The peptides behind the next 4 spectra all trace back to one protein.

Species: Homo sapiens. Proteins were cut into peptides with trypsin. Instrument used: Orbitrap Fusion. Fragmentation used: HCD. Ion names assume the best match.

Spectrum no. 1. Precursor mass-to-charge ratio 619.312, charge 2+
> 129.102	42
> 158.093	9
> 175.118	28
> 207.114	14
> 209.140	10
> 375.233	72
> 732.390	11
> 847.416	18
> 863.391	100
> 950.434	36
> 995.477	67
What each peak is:
  175.118 y_1 +R
  375.233 y_3 +SL
  732.390 y_6 +ELD
  847.416 y_7 +D
  863.391 b_7
  950.434 b_8 +S
  158.093 y_1-NH3
  207.114 a_2
First choice: AYRDELDSLR, probability 0.99

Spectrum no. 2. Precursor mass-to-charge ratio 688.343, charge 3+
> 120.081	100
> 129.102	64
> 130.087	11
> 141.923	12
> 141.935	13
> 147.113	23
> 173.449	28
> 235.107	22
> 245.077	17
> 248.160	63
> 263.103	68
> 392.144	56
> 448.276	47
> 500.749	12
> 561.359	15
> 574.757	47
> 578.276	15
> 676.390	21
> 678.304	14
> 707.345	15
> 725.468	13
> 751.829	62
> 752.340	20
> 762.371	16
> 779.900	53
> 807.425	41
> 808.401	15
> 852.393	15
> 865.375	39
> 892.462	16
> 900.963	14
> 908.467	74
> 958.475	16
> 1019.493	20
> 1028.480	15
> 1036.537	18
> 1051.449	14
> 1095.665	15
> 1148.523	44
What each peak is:
  147.113 y_1 +K
  248.160 y_2 +T
  448.276 y_4 +SL
  561.359 y_5 +I
  676.390 y_6 +D
  807.425 y_7 +M
  908.467 y_8 +T
  1036.537 y_9 +Q
  779.900 y_13++
  900.963 y_15++ +EL
  958.475 y_16++ +D
  263.103 b_2 +FD
  392.144 b_3 +E
  762.371 b_6 +LKE
  578.276 b_9++ +QHQ
  751.829 b_12++ +TMD
  129.102 y_1-H2O
  130.087 y_1-NH3
  1019.493 y_9-NH3
  707.345 y_12-NH3++
  892.462 y_15-NH3++
  235.107 a_2
  245.077 int(DE)
  120.081 immonium F
First choice: FDELKEQHQTMDISLTK, probability 0.99

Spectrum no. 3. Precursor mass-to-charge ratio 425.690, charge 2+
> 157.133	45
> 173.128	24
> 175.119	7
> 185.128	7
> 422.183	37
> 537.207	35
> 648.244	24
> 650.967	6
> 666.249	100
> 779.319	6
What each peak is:
  175.119 y_1 +R
  422.183 y_3 +C[+57.0215]S
  537.207 y_4 +D
  666.249 y_5 +E
  185.128 b_2 +AL
  648.244 y_5-H2O
  157.133 a_2
First choice: ALEDC[+57.0215]SR, probability 0.99

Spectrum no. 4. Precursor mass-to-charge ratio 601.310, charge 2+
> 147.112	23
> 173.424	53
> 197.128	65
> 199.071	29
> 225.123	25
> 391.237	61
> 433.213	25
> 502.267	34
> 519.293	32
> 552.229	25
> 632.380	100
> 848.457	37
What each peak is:
  147.112 y_1 +K
  391.237 y_3 +ML
  519.293 y_4 +Q
  632.380 y_5 +L
  848.457 y_7 +SE
  225.123 b_2 +[-17.0265]-QL
  502.267 y_4-NH3
  552.229 b_5-H2O
  197.128 a_2
First choice: [-17.0265]-QLESELQMLK, probability 0.99

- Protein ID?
  Protein Daple (CCDC88C, Q9P219).